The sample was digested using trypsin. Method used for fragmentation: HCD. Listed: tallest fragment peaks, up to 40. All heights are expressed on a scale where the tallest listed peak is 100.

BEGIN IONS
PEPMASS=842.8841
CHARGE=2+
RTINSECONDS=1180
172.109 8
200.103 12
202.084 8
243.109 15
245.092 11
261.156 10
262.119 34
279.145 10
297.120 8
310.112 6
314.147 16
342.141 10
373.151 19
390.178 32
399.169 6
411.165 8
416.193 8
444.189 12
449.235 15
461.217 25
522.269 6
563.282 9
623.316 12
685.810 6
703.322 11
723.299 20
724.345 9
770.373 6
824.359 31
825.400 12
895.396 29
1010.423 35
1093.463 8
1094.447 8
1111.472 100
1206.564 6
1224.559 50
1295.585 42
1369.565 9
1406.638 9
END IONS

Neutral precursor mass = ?
1683.754 Da, the result of (m/z minus 1.00728) times 2.

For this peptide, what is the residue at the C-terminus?
Lysine, written K.

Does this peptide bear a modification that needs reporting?
Yes, report carbamidomethylation on C10.

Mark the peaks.
261.156 -> y2, 449.235 -> y4, 563.282 -> y5, 824.359 -> y7, 895.396 -> y8, 1010.423 -> y9, 1111.472 -> y10, 1224.559 -> y11, 1295.585 -> y12, 262.119 -> b2, 390.178 -> b3, 461.217 -> b4, 1093.463 -> y10-H2O, 1094.447 -> y10-NH3, 1406.638 -> y13-NH3, 703.322 -> y13-H2O++, 245.092 -> b2-NH3, 373.151 -> b3-NH3, 444.189 -> b4-NH3, 172.109 -> int(QA-CO), 200.103 -> int(QA), 202.084 -> int(NS), 243.109 -> int(NQ), 314.147 -> int(NQA)

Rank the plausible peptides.
1. FNQALTDATC[Carbamidomethyl]NSTNK (99%)